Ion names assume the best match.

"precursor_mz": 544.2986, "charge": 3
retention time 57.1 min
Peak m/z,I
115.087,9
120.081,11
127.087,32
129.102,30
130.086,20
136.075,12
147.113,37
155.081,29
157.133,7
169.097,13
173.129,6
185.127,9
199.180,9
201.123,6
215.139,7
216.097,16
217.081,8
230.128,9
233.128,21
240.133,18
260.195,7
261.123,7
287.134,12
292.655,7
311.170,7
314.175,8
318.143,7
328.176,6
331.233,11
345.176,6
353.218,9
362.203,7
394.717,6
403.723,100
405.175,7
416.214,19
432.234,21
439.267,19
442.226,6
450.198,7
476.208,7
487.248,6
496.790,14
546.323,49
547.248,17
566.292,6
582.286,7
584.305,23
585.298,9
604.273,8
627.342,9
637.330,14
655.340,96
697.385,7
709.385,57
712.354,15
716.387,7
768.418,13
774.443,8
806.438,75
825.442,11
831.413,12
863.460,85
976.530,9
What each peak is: {"147.11": "y1 +K", "260.20": "y2 +I", "331.23": "y3 +A", "546.32": "y5 +SQ", "709.39": "y6 +Y", "806.44": "y7 +P", "403.72": "y7²⁺", "863.46": "y8 +G", "432.23": "y8²⁺", "217.08": "b2 +TD", "345.18": "b3 +K", "416.21": "b4 +A", "584.31": "b6 +PA", "292.66": "b6²⁺", "655.34": "b7 +A", "328.18": "b7²⁺", "768.42": "b8 +L", "825.44": "b9 +G", "129.10": "y1-H2O", "130.09": "y1-NH3", "394.72": "y7-H2O²⁺", "566.29": "b6-H2O", "637.33": "b7-H2O", "627.34": "a7", "127.09": "GP-CO internal", "155.08": "GP internal", "157.13": "AL-CO internal", "169.10": "AP internal", "185.13": "AL internal", "216.10": "SQ internal", "233.13": "PY-CO internal", "240.13": "APA internal", "261.12": "PY internal", "287.13": "SQA internal", "311.17": "APAA internal", "318.14": "GPY internal", "353.22": "PAAL internal", "405.18": "GPYS internal", "450.20": "YSQA internal", "547.25": "PYSQA internal", "136.08": "immonium Y"}
Sequences that fit:
1. TDKAPAALGPYSQAIK 0.99
Molecular formula: C73H119N19O23
Theoretical neutral mass: 1629.8726 Da
Error: +0.8 ppm
Share of listed intensity explained: 82%
Order taken from the database: T1-D2, P5-A6, S12-Q13

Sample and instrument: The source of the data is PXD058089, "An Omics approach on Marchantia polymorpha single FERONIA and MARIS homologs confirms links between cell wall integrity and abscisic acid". organism=Marchantia polymorpha. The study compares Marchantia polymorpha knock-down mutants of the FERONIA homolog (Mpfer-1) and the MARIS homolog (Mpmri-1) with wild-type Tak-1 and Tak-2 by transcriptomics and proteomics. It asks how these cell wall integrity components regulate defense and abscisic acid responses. Experimental condition: run type: fraction series; material: thallus with rhizoids; pooled conditions: Tak-1, Tak-2, Mpfer-1, Mpmri-1; extract: strong cation exchange fractionation; fraction: SCX fraction 6. Protein digestion was performed with trypsin. Instrument: Q Exactive Plus, HCD.